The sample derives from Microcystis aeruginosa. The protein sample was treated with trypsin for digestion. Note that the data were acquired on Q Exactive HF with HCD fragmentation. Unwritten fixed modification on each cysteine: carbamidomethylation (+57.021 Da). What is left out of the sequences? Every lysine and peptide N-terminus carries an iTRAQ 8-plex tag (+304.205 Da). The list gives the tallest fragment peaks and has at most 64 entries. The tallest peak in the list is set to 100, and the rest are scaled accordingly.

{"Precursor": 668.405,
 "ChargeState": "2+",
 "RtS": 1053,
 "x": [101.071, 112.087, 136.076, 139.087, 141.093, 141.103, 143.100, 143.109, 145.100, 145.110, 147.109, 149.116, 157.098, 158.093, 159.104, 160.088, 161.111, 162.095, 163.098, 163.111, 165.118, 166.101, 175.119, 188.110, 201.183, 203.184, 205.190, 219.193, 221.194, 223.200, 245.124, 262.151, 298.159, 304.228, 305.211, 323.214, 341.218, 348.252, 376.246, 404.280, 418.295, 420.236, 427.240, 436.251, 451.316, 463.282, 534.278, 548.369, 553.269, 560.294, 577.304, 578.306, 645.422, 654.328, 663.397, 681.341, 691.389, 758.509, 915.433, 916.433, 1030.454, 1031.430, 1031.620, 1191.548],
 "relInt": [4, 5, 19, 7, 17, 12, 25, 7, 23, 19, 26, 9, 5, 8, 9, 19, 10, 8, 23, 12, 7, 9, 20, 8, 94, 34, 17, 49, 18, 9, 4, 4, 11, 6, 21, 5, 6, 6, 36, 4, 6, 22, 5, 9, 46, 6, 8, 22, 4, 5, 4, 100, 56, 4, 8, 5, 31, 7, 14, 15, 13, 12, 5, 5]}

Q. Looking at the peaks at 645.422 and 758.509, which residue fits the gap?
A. A residue mass of 113.084, that of leucine or isoleucine (L/I), matches the observed gap of 113.087.

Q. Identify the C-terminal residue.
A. Lysine, K.

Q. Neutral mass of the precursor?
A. The m/z less the proton mass (1.00728), all multiplied by 2, is 1334.795 Da.

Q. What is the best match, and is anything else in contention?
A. ASDIPPK
Probability correct: 99%

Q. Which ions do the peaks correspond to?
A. {"whole tag": 305.211, "a1": 348.252, "b1": 376.246, "y1": 451.316, "b2": 463.282, "y2": 548.369, "b3-H2O": 560.294, "b3": 578.306, "y3": 645.422, "a4": 663.397, "b4": 691.389, "y4": 758.509}